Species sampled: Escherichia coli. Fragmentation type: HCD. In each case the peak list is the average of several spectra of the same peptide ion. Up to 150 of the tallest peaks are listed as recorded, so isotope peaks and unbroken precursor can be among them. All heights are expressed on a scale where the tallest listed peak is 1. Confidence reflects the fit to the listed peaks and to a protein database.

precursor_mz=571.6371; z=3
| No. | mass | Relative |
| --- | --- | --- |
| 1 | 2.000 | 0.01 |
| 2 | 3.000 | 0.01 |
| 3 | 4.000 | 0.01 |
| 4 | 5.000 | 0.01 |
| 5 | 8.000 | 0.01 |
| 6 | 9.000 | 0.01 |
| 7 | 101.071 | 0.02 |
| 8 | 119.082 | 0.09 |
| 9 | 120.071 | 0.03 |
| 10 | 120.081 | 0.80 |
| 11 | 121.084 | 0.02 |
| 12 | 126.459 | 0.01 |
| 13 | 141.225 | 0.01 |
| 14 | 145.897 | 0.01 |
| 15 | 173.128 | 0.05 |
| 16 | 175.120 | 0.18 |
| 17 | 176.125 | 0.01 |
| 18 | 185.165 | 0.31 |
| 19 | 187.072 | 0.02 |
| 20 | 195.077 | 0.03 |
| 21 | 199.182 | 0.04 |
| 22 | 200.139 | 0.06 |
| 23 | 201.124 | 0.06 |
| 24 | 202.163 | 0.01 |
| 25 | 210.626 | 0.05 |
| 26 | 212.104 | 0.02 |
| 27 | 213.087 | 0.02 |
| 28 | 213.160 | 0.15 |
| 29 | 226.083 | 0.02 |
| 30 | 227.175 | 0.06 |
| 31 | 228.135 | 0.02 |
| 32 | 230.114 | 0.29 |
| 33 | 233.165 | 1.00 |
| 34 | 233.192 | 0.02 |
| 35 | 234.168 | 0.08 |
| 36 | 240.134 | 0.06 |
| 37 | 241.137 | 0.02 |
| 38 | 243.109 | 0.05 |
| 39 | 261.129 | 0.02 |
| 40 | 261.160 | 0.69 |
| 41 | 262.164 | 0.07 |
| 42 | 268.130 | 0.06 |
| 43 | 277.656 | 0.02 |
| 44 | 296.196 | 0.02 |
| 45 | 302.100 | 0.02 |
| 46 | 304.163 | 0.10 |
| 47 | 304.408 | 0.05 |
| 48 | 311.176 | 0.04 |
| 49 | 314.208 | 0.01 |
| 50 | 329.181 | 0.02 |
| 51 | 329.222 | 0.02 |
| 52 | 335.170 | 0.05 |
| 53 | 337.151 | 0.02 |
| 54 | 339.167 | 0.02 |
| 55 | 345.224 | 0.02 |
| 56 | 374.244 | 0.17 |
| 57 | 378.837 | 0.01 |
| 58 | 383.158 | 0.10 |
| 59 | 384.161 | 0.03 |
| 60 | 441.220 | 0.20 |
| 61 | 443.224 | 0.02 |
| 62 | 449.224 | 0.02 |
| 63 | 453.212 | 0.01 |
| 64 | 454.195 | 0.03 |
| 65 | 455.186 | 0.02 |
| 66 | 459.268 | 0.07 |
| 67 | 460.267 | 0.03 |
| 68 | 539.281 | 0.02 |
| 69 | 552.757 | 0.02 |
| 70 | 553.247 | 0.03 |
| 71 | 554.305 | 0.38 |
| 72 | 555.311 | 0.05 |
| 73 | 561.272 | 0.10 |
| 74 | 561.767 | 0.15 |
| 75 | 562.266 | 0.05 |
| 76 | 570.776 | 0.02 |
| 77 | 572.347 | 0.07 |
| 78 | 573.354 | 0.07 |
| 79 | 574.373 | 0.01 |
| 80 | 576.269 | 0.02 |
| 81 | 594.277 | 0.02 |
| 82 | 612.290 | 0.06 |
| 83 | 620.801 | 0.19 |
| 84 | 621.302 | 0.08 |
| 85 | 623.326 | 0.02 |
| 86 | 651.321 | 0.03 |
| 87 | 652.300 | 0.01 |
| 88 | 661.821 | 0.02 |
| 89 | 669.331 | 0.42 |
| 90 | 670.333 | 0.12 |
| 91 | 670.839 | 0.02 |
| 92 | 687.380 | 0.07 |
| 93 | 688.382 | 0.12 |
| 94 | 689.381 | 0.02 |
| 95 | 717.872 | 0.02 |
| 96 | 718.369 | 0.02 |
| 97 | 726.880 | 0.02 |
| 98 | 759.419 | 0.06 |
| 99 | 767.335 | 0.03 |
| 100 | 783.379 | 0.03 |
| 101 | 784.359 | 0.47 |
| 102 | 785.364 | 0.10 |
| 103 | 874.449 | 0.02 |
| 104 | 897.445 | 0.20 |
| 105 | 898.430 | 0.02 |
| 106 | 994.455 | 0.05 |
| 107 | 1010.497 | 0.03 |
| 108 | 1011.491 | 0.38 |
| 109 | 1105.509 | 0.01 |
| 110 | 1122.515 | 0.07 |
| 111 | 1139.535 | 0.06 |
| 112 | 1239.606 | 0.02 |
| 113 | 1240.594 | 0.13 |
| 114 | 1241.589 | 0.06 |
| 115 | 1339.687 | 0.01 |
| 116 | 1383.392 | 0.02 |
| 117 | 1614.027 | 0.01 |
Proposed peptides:
#1 FLLVTQNIDN(deam)LHER	high
Modified residues: deamidation on N10; Calculated monoisotopic mass: 1711.8893 Da; Share of listed intensity explained: 83%; Organism: Escherichia coli; Stretches of unproven order: F1-L2
Ions assigned:
y1+ 175.120
y2+ 304.163
y3+ 441.220
y4+ 554.305
y4++ 277.656
y5+ 669.331
y5++ 335.170
y6+ 784.359
y7+ 897.445
y7++ 449.224
y8+ 1011.491
y9+ 1139.535
y10+ 1240.594
y10++ 620.801
y12++ 726.880
b2+ 261.160
b3+ 374.244
y5-H2O+ 651.321
y5-NH3+ 652.300
y6-NH3+ 767.335
y8-NH3+ 994.455
y9-NH3+ 1122.515
y9-H2O++ 561.272
y9-NH3++ 561.767
y10-NH3++ 612.290
y11-NH3++ 661.821
y12-H2O++ 717.872
y12-NH3++ 718.369
a2+ 233.165
internal-VT-CO 173.128
internal-LV-CO 185.165
internal-LL-CO 199.182
internal-NI-CO 200.139
internal-VT 201.124
internal-TQ-H2O 212.104
internal-LV 213.160
internal-LL 227.175
internal-NI 228.135
internal-TQ 230.114
internal-QN 243.109
internal-LVT-H2O 296.196
internal-VTQ-H2O 311.176
internal-LVT 314.208
internal-VTQ 329.181
internal-VTQN 443.224
immonium Q 101.071
immonium F 120.081
immonium F 13C 121.084
y1+ 13C 176.125
a2+ 13C 234.168
b2+ 13C 262.164
y4+ 13C 555.311
y9-NH3++ 13C 562.266
y10++ 13C 621.302
y5+ 13C 670.333
y6+ 13C 785.364
y10+ 13C 1241.589